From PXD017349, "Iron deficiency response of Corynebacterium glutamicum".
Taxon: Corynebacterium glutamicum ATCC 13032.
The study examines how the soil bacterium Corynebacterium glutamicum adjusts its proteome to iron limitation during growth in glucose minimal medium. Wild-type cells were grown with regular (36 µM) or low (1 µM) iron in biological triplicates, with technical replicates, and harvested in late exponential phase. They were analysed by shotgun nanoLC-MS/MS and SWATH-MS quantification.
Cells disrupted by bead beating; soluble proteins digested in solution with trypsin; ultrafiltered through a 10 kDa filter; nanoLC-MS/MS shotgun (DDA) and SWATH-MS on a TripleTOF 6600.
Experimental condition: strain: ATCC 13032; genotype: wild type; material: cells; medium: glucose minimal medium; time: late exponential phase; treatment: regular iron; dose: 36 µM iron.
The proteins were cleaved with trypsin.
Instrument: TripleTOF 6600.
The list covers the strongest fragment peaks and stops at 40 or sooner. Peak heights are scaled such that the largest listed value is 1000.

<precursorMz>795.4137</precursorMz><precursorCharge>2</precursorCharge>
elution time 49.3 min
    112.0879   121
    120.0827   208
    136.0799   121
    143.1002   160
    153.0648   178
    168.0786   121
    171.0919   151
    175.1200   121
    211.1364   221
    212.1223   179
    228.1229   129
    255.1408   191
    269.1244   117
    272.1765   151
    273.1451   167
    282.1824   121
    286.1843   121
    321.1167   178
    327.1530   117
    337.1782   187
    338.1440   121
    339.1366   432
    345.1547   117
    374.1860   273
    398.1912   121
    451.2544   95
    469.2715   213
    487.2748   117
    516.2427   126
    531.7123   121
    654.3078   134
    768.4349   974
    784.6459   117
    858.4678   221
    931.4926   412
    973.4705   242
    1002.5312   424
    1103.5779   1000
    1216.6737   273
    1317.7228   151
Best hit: QGSTITAYPLAGSAPR, very high
PTMs: none
Formula: C69H112N20O23
Precursor error: -5.1 ppm
Intensity explained: 46%
Backbone bonds with an ion: 8 of 15
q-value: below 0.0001
From protein: isochorismate synthase (Cgl1292, Q8NQY0)
Order not fixed by the main ion series: Q1-S3, I5-T6, P9-A11, G12-A14
Fragment assignments:
112.0879  Imm-R-NH3
168.0786  b2-H2O
175.1200  y1
255.1408  y2-NH3
272.1765  y2
282.1824  internal PLA
768.4349  y8
931.4926  y9
1002.5312  y10
1103.5779  b11
1216.6737  y12
1317.7228  y13